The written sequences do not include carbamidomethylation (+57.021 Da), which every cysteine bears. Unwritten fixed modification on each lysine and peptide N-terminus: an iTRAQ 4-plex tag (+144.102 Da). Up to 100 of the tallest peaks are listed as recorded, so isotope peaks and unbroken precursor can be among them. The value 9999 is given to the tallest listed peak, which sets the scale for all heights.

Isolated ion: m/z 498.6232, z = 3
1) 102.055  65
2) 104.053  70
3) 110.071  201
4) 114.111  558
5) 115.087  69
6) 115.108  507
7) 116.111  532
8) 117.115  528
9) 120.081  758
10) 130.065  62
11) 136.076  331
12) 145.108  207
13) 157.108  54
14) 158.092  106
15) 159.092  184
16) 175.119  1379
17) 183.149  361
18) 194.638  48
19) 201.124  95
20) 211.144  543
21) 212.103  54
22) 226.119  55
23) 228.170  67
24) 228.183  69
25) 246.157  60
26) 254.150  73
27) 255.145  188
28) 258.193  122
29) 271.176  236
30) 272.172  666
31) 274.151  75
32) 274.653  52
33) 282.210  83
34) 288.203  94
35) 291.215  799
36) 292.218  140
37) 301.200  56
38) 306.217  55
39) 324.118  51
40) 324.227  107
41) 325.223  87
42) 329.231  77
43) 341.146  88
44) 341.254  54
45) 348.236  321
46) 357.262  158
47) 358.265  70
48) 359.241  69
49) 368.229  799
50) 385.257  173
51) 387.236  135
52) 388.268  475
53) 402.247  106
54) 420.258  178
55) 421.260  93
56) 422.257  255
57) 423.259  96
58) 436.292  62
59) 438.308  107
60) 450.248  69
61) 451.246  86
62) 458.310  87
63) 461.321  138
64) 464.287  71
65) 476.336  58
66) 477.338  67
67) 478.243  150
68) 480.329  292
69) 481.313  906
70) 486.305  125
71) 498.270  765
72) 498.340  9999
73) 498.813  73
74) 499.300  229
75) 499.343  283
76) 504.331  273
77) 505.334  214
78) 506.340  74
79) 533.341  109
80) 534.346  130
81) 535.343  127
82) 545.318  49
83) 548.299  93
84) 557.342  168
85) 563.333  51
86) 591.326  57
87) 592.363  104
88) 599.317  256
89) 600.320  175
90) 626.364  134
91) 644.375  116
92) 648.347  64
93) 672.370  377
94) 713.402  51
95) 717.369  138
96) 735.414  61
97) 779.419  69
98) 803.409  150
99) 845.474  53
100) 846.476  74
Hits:
1. LLDASWYLPK, 0.98
Modified residues: only the fixed ones; Elemental formula: C67[13C]6H112N14[15N]2O17; Calculated mass: 1492.8533 Da; Share of listed intensity explained: 17%; Bond coverage: 6 of 9; From protein: 3-mercaptopyruvate sulfurtransferase (Mpst, Q99J99); Location: 31-40
Peak annotations: reporter (114.111), reporter (115.108), reporter (116.111), reporter (117.115), imm(Y) (136.076), cleaved tag (145.108), imm(W) (159.092), y2++ (194.638), b1 (258.193), y1 (291.215), y1 isotope (292.218), y2 (388.268), a3 (458.310), b3 (486.305), b4 (557.342), b5-H2O (626.364), b5 (644.375)

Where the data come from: Derived from Mus musculus. Experimental condition: material: sperm; itraq mix: Cmtm4 knockout and wild type. Digestion: trypsin. The instrument in this experiment was Q Exactive.